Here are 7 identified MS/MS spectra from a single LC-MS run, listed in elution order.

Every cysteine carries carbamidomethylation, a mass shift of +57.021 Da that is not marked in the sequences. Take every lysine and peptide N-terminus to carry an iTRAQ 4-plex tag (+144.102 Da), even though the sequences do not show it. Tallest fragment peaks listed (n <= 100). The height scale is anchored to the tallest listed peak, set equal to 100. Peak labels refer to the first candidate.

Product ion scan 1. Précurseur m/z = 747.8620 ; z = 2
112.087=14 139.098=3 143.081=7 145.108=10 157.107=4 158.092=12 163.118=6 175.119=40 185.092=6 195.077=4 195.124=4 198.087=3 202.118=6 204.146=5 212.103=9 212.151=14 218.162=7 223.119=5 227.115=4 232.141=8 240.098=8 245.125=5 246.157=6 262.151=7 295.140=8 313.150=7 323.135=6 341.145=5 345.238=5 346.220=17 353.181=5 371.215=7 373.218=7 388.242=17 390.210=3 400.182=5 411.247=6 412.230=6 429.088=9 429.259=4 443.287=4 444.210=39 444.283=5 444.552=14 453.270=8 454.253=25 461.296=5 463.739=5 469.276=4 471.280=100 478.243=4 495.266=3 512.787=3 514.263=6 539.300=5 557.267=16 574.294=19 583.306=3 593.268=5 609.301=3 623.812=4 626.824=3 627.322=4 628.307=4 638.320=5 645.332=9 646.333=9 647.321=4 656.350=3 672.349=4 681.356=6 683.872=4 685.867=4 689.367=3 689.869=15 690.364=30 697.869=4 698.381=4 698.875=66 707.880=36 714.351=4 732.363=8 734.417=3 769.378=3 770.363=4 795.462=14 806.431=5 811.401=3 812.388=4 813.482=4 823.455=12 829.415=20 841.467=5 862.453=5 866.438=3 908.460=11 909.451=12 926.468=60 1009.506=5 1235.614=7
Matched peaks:
112.087	immonium R-NH3
145.108	intact tag
157.107	y(1)-H2O
158.092	y(1)-NH3
175.119	y(1)
185.092	int PS
204.146	a(1)
232.141	b(1)
245.125	y(2)-NH3
262.151	y(2)
295.140	int PSQ-H2O
313.150	int PSQ
353.181	int PPSA
371.215	b(2)-NH3
388.242	b(2)
390.210	y(3)
400.182	int PSQS
412.230	b(7)-H3PO4++
463.739	y(9)++
471.280	b(3)-H3PO4
557.267	y(5)-NH3
574.294	y(5)
583.306	y(11)-H3PO4++
627.322	y(6)-H2O
628.307	y(6)-NH3
645.332	y(6)
698.875	p-H3PO4++
714.351	y(7)-H2O
732.363	y(7)
811.401	y(8)-H2O
812.388	y(8)-NH3
823.455	b(7)-H3PO4
829.415	y(8)
908.460	y(9)-H2O
909.451	y(9)-NH3
926.468	y(9)
1009.506	y(10)-H3PO4
Peptide: SRT(ph)PPSAPSQSR (high, 99%)

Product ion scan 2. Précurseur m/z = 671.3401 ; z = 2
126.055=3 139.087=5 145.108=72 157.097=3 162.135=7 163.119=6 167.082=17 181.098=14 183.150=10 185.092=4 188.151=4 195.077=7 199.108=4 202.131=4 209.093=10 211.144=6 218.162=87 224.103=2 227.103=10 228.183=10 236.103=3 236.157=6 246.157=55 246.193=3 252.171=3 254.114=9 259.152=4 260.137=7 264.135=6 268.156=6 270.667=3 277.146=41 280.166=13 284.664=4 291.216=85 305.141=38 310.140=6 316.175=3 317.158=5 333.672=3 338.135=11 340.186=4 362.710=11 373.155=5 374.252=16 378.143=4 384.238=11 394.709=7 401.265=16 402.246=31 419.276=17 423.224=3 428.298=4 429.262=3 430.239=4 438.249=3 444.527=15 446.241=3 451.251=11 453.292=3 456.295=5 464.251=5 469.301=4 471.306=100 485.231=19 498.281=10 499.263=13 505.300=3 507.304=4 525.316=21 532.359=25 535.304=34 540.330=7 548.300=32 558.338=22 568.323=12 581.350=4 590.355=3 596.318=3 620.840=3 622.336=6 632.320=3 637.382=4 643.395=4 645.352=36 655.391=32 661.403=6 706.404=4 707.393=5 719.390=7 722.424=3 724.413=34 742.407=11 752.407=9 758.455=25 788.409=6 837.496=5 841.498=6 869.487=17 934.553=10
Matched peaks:
145.108	intact tag
218.162	a(1)
246.157	b(1)
291.216	y(1)
374.252	y(2)-CH4SO
378.143	int PLS(ph)
394.709	y(6)-H3PO4++
428.298	a(3)
438.249	y(2)
451.251	y(7)-H3PO4++
456.295	b(3)
471.306	y(3)-CH4SO
525.316	b(4)-H3PO4
535.304	y(3)
558.338	y(4)-CH4SO
622.336	y(4)
655.391	y(5)-CH4SO
719.390	y(5)
788.409	y(6)-H3PO4
Peptide: TPLS(ph)PSPM(ox)K (high, 99%)

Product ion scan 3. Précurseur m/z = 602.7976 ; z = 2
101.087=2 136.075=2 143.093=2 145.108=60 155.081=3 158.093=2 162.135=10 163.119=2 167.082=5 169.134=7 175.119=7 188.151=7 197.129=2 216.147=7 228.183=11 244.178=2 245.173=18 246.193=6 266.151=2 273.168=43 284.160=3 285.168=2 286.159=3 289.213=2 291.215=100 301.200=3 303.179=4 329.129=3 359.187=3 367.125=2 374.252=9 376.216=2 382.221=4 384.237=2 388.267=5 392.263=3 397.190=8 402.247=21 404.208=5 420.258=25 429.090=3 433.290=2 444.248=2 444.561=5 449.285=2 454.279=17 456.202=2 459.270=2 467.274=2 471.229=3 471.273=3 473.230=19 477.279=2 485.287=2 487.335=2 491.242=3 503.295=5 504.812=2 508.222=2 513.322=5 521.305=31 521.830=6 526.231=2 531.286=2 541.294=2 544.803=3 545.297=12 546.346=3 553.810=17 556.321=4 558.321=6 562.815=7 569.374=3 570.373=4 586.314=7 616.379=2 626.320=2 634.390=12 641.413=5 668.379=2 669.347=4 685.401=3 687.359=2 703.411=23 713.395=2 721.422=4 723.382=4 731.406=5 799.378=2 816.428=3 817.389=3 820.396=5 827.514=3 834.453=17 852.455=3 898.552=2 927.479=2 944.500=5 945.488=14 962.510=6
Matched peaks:
145.108	intact tag
245.173	a(1)
273.168	b(1)
291.215	y(1)
376.216	a(2)
402.247	y(2)-H2O
404.208	b(2)
420.258	y(2)
473.230	b(3)-H3PO4
503.295	y(3)-H2O
521.305	y(3)
553.810	p-H3PO4++
586.314	b(4)-H3PO4
616.379	y(4)-H2O
634.390	y(4)
687.359	b(5)-H3PO4
703.411	y(5)-H3PO4
834.453	y(6)-H3PO4
Peptide: QMS(ph)LTEK (high, 99%)

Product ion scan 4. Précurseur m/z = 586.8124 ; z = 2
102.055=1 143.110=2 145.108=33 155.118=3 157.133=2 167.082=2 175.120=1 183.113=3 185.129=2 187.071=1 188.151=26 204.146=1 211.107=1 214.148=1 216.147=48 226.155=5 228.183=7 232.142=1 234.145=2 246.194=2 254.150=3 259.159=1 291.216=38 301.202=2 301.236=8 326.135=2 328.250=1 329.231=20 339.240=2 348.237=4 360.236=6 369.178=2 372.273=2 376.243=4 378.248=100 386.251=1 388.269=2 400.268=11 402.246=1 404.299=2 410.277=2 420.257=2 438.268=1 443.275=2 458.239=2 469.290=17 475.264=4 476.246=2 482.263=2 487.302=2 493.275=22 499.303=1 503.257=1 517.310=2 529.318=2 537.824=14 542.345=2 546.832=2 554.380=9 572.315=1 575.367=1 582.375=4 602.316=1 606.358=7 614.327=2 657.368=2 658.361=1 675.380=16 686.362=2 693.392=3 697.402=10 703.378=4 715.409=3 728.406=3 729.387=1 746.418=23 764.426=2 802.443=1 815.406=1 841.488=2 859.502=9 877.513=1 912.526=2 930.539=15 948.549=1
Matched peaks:
145.108	intact tag
157.133	int LA-CO
185.129	int LA
188.151	a(1)
216.147	b(1)
291.216	y(1)
301.236	a(2)
329.231	b(2)
360.236	y(2)-H2O
372.273	a(3)
378.248	y(2)
400.268	b(3)
469.290	b(4)-H3PO4
475.264	y(3)-H2O
476.246	y(3)-NH3
493.275	y(3)
537.824	p-H3PO4++
582.375	b(5)-H3PO4
606.358	y(4)
675.380	y(5)-H3PO4
697.402	b(6)-H3PO4
746.418	y(6)-H3PO4
859.502	y(7)-H3PO4
Peptide: ALAS(ph)IDSK (high, 99%)

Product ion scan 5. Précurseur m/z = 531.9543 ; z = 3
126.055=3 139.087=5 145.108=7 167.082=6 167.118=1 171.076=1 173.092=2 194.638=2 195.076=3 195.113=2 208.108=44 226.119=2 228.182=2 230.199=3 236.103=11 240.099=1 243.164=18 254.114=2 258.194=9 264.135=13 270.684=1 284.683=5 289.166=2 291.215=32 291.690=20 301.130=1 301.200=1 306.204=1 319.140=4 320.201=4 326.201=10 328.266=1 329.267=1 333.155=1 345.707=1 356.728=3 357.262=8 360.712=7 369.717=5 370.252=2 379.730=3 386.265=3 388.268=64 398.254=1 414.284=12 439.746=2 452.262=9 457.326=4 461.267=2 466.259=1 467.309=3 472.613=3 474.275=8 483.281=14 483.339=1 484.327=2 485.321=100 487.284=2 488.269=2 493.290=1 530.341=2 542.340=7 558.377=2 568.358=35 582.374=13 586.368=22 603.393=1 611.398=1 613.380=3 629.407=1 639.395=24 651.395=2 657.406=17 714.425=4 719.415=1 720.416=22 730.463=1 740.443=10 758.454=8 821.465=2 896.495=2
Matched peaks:
145.108	intact tag
167.118	int PP-CO
173.092	int AT
194.638	y(2)++
195.113	int PP
230.199	a(1)
243.164	y(3)++
258.194	b(1)
291.215	y(1)
291.690	y(4)++
326.201	y(5)-H3PO4++
329.267	a(2)
357.262	b(2)
369.717	y(6)-H3PO4++
388.268	y(2)
414.284	b(3)
457.326	a(4)
467.309	b(4)-H2O
485.321	b(4)
558.377	a(5)
568.358	b(5)-H2O
582.374	y(4)
586.368	b(5)
629.407	a(6)
639.395	b(6)-H2O
651.395	y(5)-H3PO4
657.406	b(6)
730.463	a(7)
740.443	b(7)-H2O
758.454	b(7)
Peptide: LVGATATSS(ph)PPPK (high, 98%)

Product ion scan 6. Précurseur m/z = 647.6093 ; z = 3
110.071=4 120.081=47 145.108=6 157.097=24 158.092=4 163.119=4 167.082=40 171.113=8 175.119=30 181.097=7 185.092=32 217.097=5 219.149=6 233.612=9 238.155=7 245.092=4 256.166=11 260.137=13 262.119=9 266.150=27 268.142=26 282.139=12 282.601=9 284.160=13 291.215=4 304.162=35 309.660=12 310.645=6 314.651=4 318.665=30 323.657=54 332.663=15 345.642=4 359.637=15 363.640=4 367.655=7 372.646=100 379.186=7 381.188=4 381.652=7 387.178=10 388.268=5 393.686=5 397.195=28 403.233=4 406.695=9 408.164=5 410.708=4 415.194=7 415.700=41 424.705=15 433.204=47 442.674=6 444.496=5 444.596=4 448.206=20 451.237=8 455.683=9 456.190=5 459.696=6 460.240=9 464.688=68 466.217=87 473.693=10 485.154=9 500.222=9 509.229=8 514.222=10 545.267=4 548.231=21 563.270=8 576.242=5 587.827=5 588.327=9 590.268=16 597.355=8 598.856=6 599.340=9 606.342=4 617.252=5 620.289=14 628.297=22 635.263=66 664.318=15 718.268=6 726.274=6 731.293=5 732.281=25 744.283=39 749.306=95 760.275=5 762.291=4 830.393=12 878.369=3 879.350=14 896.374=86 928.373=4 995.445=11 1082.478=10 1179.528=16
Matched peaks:
110.071	immonium H
120.081	immonium F
145.108	intact tag
157.097	int PS-CO
158.092	y(1)-NH3
167.082	int PS-H2O
175.119	y(1)
185.092	int PS
233.612	b(3)-H3PO4++
260.137	b(1)
262.119	int FN
266.150	int PSV-H2O
282.139	b(4)-H3PO4++
282.601	b(3)++
284.160	int PSV
304.162	y(2)
332.663	b(5)-H3PO4++
372.646	b(5)-H2O++
379.186	b(2)-H2O
381.188	b(6)-H3PO4++
381.652	b(5)++
397.195	b(2)
415.194	y(3)-H2O
424.705	b(7)-H3PO4++
433.204	y(3)
464.688	b(7)-H2O++
466.217	b(3)-H3PO4
473.693	b(7)++
514.222	b(8)-H2O++
548.231	y(4)
563.270	b(4)-H3PO4
590.268	y(10)++
617.252	y(5)-H2O
635.263	y(5)
664.318	b(5)-H3PO4
731.293	y(6)-H2O
732.281	y(6)-NH3
744.283	b(5)-H2O
749.306	y(6)
762.291	b(5)
878.369	y(7)-H2O
879.350	y(7)-NH3
896.374	y(7)
928.373	b(7)-H2O
995.445	y(8)
1082.478	y(9)
1179.528	y(10)
Peptide: DHS(ph)PTPSVFNSDEER (high, 99%)

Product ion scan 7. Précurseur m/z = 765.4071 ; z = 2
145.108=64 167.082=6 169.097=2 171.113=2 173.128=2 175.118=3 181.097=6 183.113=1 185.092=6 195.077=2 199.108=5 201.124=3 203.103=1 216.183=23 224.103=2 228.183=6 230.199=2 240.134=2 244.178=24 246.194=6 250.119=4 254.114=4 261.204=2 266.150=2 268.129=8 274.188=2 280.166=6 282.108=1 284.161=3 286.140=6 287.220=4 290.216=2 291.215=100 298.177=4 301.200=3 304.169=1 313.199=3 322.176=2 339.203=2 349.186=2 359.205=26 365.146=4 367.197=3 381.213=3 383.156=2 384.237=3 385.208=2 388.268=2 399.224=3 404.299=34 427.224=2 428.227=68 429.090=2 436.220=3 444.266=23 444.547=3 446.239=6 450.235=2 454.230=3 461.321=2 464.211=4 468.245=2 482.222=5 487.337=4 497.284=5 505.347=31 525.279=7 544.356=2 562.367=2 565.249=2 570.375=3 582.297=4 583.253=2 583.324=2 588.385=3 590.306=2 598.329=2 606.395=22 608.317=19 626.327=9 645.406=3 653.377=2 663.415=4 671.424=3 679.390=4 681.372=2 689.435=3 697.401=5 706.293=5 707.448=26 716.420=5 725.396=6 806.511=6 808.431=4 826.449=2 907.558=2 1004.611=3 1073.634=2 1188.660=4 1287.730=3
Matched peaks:
145.108	intact tag
171.113	int PT-CO
173.128	int TV-CO
181.097	int PT-H2O
183.113	int TV-H2O
185.092	int TT-H2O
199.108	int PT
201.124	int TV
203.103	int TT
216.183	a(1)
244.178	b(1)
274.188	y(1)-NH3
280.166	int PTV-H2O
291.215	y(1)
298.177	int PTV
359.205	b(2)
399.224	int PTVT
404.299	y(2)
428.227	b(3)-H3PO4
487.337	y(3)-H2O
505.347	y(3)
525.279	b(4)-H3PO4
588.385	y(4)-H2O
606.395	y(4)
626.327	b(5)-H3PO4
689.435	y(5)-H2O
706.293	b(5)-H2O
707.448	y(5)
716.420	p-H3PO4++
725.396	b(6)-H3PO4
806.511	y(6)
826.449	b(7)-H3PO4
907.558	y(7)
1004.611	y(8)
1073.634	y(9)-H3PO4
1188.660	y(10)-H3PO4
Peptide: VDS(ph)PTVTTTLK (high, 99%)

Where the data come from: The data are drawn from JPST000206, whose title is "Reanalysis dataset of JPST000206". Sample source (organism): Homo sapiens. The proteins underwent trypsin digestion. MS used: LTQ Orbitrap Velos.